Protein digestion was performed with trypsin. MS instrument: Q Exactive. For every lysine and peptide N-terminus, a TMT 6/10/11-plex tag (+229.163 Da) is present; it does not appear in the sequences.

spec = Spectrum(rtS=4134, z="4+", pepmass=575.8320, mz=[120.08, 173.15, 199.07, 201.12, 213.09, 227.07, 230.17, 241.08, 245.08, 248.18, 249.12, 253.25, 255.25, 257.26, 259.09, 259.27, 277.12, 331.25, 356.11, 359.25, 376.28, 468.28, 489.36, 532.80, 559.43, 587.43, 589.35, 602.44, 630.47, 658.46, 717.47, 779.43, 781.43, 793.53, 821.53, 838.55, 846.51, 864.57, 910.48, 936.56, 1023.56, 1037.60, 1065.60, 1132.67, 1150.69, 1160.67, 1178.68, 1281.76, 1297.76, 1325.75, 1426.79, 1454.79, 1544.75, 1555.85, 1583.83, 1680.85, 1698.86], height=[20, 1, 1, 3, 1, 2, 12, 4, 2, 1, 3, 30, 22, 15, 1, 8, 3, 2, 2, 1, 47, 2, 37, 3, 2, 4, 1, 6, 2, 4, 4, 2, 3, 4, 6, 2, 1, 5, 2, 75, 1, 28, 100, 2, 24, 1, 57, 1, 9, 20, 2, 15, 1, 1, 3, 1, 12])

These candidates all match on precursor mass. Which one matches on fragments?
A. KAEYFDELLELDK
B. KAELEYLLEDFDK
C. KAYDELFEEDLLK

C: KAYDELFEEDLLK.

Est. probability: 99%
Fragment ions: 1065.60 b5 | 936.56 b4 | 1178.68 b6 | 376.28 y1 | 489.36 y2 | 1037.60 a5 | 1150.69 a6 | 1325.75 b7 | 120.08 imm. F | 1454.79 b8 | 230.17 intact tag | 1698.86 b10 | 1297.76 a7 | 602.44 y3 | 821.53 b3 | 658.46 b2 | 717.47 y4 | 587.43 b1 | 241.08 EE-H2O internal | 793.53 a3 | 1583.83 b9 | 277.12 FE internal | 249.12 FE-CO internal | 1426.79 a8 | 245.08 DE internal | 559.43 a1 | 630.47 a2 | 227.07 DE-H2O internal | 846.51 y5 | 359.25 y1-NH3 | 259.09 EE internal | 1680.85 b10-H2O | 1555.85 a9 | 1160.67 b6-H2O